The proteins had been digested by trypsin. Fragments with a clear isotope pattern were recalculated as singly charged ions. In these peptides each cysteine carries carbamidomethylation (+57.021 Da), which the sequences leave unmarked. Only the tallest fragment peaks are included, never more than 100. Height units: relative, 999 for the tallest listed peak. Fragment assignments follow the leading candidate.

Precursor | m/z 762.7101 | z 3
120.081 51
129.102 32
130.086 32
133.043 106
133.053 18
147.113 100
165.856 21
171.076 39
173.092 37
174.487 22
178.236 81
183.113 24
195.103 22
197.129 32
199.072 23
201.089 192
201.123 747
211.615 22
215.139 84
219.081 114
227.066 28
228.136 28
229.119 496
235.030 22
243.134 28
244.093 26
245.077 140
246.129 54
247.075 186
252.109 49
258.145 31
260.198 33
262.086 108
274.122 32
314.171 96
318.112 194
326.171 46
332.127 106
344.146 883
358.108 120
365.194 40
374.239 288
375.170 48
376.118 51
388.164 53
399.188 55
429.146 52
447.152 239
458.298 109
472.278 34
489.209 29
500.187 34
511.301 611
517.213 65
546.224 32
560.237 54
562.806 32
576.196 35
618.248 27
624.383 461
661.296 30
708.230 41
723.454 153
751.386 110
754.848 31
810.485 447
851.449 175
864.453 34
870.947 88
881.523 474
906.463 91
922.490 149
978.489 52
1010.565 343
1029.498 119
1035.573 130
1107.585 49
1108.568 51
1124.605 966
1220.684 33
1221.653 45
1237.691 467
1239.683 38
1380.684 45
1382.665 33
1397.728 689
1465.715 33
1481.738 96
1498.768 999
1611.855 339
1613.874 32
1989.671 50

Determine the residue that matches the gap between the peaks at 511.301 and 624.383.
The residue matching the gap of 113.082 is leucine or isoleucine (L/I), residue mass 113.084.

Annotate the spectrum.
147.113 y1, 260.198 y2, 374.239 y3, 511.301 y4, 624.383 y5, 723.454 y6, 810.485 y7, 881.523 y8, 1010.565 y9, 1124.605 y10, 562.806 y10²⁺, 1237.691 y11, 1397.728 y12, 1498.768 y13, 1611.855 y14, 870.947 y15²⁺, 906.463 y16²⁺, 1029.498 y18²⁺, 229.119 b2, 344.146 b3, 546.224 b5, 129.102 y1-H2O, 130.086 y1-NH3, 1107.585 y10-NH3, 1380.684 y12-NH3, 1481.738 y13-NH3, 201.123 a2, 173.092 internal AE-CO, 197.129 internal LT-H2O, 201.089 internal AE, 215.139 internal LT, 219.081 internal DM-CO, 227.066 internal ED-H2O, 228.136 internal LN, 243.134 internal EL, 244.093 internal NE, 245.077 internal ED, 246.129 internal CL-CO, 247.075 internal DM, 252.109 internal HN, 258.145 internal ASV, 262.086 internal TC, 274.122 internal CL, 314.171 internal AEL, 318.112 internal DMA, 332.127 internal MAE, 358.108 internal EDM-H2O, 365.194 internal LHN, 375.170 internal LTC, 376.118 internal EDM, 388.164 internal CLN, 447.152 internal EDMA, 133.043 Imm-C(cam)

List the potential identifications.
VEDMAELTCLNEASVLHNIK [99%]

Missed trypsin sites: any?
It has none.

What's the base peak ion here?
The annotation at m/z 1498.768 is y13, which stands for the last 13 residues (TCLNEASVLHNIK), charge 1+.

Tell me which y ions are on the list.
y1, y2, y3, y4, y5, y6, y7, y8, y9, y10, y11, y12, y13, y14, y15, y16 and y18.